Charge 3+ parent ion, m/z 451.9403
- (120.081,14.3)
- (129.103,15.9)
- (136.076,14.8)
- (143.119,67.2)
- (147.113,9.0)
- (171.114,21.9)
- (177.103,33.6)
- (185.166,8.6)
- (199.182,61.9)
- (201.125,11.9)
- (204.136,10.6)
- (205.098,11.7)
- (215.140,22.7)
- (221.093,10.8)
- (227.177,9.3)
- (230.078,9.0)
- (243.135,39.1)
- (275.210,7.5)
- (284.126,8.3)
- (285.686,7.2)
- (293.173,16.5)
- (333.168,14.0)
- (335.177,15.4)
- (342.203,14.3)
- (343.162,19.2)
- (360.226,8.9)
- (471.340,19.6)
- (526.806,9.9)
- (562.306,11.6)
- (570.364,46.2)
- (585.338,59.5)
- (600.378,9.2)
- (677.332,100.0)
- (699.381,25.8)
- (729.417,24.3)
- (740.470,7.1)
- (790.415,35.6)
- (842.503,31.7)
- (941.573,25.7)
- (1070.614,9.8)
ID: AVIEVLEEPVKK
How sure: 99%
Elemental formula: C62H108N14O19; Monoisotopic mass: 1352.7915 Da; Error: +5.6 ppm; Bond coverage: 8 of 11; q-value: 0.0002; Neutral mass: 1352.799 Da
Peak labels: y1-H2O (129.10); a2 (143.12); y1 (147.11); b2 (171.11); y2 (275.21); y9-H2O 2+ (526.81); y5 (600.38); y6 (729.42); y7 (842.50); y8 (941.57); y9 (1070.61)
Probable co-eluting peptide: LIDNLMGK (2+), giving y2 (204.14); b2 (227.18); y3 (335.18); b3 (342.20); y5 (562.31); y6 (677.33); y7 (790.42)

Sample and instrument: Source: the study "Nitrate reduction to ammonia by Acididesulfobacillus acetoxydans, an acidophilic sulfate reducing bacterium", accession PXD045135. The sample is from Acididesulfobacillus acetoxydans. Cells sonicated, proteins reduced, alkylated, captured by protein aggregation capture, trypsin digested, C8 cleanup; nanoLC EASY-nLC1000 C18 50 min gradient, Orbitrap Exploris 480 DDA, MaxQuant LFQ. Protease used: trypsin. Instrument: Orbitrap Exploris 480, HCD.